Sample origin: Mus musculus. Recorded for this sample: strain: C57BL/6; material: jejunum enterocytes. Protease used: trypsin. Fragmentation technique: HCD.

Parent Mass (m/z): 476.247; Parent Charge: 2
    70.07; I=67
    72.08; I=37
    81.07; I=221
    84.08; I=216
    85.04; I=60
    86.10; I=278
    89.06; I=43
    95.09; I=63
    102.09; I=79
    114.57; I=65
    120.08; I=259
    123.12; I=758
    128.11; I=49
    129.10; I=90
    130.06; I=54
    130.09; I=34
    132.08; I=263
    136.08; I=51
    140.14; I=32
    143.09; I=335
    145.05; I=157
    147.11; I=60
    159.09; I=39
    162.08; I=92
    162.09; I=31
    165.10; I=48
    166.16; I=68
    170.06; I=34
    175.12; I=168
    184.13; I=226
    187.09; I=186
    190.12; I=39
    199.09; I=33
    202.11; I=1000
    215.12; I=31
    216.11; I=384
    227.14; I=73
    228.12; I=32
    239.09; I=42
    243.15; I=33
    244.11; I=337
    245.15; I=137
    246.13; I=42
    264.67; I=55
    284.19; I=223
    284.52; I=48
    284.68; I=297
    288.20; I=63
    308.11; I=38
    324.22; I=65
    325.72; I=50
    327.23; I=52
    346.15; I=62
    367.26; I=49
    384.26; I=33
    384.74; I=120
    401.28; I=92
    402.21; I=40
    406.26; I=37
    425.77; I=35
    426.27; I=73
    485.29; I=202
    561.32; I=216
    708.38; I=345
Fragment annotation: [(175.12, "y1 +R"), (288.20, "y2 +L"), (401.28, "y3 +L"), (561.32, "y4 +C[Carbamidomethyl]"), (708.38, "y5 +F"), (244.11, "b2 +GW"), (384.26, "y3-NH3"), (216.11, "a2"), (86.10, "immonium L/I"), (120.08, "immonium F"), (159.09, "immonium W")]
Candidates:
#1 GWFC[Carbamidomethyl]LLR - near certain
Modifications: carbamidomethylation on C4 | Elemental formula: C45H66N12O9S | Theoretical neutral mass: 950.4796 Da | Matched intensity: 26% | Backbone bonds with an ion: 5 of 6 | Protein match: Amino acid transporter heavy chain SLC3A1 (Slc3a1, Q91WV7) | Protein positions: 567-573 | Order not fixed by the main ion series: G1-W2